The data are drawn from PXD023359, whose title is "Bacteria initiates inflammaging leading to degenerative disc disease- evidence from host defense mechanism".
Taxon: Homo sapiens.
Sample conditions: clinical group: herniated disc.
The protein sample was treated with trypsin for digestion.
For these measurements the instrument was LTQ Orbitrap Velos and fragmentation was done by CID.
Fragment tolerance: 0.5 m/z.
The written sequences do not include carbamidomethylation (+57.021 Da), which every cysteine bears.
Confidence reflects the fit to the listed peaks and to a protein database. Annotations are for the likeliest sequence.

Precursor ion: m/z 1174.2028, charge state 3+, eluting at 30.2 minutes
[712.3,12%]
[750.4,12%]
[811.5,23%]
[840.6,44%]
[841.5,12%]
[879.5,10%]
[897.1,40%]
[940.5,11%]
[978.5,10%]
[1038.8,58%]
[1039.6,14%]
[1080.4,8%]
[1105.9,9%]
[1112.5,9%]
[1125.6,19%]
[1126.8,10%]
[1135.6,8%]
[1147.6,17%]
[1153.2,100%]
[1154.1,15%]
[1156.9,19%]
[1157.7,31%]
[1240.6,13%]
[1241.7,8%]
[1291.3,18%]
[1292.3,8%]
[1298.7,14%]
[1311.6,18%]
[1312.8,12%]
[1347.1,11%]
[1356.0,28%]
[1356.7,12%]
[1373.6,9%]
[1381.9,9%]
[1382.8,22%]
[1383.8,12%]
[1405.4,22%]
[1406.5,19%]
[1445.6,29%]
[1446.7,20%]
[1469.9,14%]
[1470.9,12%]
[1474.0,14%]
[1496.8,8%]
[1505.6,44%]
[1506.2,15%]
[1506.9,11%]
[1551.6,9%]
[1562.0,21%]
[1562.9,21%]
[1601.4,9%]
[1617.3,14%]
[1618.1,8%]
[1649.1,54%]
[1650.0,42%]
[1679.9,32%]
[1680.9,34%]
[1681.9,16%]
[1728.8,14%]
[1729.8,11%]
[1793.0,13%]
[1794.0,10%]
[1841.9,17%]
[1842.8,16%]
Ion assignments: no ion series assigned
Sequence: no confident match
Neutral mass: 3519.587 Da